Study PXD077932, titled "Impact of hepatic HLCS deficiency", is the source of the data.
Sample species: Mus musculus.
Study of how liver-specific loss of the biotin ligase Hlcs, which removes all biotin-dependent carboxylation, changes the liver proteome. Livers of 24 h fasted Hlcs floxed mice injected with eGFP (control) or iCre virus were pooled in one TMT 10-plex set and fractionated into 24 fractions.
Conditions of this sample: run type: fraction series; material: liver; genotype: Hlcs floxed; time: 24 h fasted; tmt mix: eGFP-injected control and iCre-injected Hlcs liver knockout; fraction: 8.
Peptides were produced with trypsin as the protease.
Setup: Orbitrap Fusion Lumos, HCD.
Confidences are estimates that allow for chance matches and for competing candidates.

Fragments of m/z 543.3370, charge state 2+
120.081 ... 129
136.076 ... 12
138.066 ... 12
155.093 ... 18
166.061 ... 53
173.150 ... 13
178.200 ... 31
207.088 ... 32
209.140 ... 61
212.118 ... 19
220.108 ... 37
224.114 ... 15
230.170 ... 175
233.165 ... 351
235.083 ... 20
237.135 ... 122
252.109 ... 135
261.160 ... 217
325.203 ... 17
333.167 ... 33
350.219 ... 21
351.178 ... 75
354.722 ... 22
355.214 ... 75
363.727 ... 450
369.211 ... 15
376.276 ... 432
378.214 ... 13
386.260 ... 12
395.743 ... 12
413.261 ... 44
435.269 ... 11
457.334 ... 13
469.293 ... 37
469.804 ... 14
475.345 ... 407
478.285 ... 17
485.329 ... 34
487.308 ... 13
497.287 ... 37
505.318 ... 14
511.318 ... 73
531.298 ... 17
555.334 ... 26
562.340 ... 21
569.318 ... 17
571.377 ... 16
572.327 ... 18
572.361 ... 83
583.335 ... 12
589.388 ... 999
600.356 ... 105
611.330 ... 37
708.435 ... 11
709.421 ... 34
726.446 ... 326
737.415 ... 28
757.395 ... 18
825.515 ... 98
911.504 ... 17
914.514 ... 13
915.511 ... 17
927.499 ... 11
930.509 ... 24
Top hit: FLVHNVK(+229.16) [very high]
Theoretical neutral mass: 1084.6596 Da; Precursor error: -0.1 ppm; Share of listed intensity explained: 84%; Bonds covered: 6 of 6; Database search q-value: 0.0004; Protein: Large ribosomal subunit protein eL32 (Rpl32, P62911); Position in protein: 77-83; Measured neutral mass: 1084.659 Da; Residues the ladder does not order: none
Peak identities:
120.081 → F immonium
209.140 → int. VH-CO
224.114 → int. HN-CO
230.170 → whole tag
233.165 → a2
237.135 → int. VH
252.109 → int. HN
261.160 → b2
350.219 → int. LVH
351.178 → int. VHN
355.214 → y4-NH3 2+
363.727 → y4 2+
376.276 → y1
413.261 → y5 2+
457.334 → y2-H2O
469.293 → a4
469.804 → y6 2+
475.345 → y2
497.287 → b4
571.377 → y3-H2O
572.361 → y3-NH3
583.335 → a5
589.388 → y3
611.330 → b5
708.435 → y4-H2O
709.421 → y4-NH3
726.446 → y4
825.515 → y5